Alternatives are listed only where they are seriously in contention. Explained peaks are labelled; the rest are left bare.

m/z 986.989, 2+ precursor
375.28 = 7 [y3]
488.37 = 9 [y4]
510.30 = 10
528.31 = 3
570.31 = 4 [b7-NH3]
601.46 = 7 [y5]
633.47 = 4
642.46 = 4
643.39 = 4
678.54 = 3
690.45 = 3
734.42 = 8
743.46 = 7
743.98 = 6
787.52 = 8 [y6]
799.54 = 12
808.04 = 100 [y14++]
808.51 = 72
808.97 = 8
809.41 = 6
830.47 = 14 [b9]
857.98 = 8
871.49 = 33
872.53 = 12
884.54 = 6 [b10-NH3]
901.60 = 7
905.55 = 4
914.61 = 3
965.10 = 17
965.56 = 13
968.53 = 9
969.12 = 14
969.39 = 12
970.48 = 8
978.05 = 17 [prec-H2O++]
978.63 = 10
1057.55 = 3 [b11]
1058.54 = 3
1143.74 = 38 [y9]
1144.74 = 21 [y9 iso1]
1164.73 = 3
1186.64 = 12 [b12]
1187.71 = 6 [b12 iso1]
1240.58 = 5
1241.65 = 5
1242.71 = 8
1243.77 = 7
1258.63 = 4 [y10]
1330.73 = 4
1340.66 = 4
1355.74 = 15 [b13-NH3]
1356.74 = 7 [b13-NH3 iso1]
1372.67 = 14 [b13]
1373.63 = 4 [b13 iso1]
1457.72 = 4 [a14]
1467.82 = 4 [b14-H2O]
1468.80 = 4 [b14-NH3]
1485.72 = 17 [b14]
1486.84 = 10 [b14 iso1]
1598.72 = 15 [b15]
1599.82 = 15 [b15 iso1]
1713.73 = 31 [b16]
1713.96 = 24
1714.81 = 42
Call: TAADGGNQDAREWLLDLK 99%
Modifications: none
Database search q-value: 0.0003
Measured neutral mass: 1971.963 Da

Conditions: Source organism: Acidithiobacillus caldus. Part of a biomining project studying planktonic and mineral-attached (biofilm) cells of acidophilic bacteria during chalcopyrite bioleaching, alone or in combinations and inoculation orders. This dataset holds proteomes of planktonic Acidithiobacillus caldus cells. Conditions of this sample: material: planktonic cells. Proteolytic enzyme: trypsin. Instrument: LTQ Orbitrap Elite. Fragment m/z values are accurate only to about 0.5.